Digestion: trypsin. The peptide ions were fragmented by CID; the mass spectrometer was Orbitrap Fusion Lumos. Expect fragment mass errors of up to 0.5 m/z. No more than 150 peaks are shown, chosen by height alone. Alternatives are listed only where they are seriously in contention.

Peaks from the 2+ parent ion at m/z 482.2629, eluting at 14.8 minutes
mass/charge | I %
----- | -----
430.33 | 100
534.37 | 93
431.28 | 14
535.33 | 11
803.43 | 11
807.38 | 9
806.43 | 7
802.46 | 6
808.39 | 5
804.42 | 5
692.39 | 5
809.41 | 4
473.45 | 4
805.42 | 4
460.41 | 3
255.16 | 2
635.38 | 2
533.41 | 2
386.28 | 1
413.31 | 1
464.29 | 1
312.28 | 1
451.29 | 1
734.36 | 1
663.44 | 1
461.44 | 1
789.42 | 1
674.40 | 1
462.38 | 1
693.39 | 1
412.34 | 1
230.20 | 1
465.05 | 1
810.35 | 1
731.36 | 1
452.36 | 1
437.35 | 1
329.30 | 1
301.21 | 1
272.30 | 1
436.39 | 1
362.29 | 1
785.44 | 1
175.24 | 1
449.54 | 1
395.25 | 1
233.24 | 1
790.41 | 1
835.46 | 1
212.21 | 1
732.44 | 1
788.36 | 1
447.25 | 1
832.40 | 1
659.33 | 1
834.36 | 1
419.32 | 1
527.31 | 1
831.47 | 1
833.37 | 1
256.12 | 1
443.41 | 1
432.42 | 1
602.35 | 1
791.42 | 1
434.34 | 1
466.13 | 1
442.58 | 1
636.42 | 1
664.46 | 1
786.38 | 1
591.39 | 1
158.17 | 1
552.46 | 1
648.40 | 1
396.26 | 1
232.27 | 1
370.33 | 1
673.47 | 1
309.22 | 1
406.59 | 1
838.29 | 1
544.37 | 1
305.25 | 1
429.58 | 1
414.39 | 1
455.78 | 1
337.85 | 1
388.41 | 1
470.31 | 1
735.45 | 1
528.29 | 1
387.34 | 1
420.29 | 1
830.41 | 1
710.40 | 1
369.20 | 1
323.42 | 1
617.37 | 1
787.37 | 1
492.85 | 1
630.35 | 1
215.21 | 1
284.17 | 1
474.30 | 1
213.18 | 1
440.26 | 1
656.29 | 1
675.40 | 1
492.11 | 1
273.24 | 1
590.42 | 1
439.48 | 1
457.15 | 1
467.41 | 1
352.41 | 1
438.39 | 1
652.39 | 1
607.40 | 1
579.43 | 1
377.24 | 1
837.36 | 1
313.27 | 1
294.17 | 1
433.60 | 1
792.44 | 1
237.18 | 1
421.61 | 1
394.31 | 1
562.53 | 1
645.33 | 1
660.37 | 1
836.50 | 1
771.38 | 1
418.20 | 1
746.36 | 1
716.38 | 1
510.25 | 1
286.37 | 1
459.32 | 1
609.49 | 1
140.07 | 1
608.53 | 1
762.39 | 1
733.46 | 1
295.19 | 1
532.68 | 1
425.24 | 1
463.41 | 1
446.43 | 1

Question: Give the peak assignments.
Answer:
430.33	y4
534.37	b3 +[TMTpro]-GGD
635.38	b4 +T
692.39	b5 +G
255.16	y2-NH3
473.45	prec-H2O(2+)
431.28	y4 isotope
535.33	b3 isotope
636.42	b4 isotope
693.39	b5 isotope

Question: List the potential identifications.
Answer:
  [TMTpro]-GGDTGPR (0.95)

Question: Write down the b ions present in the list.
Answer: b3, b4 and b5.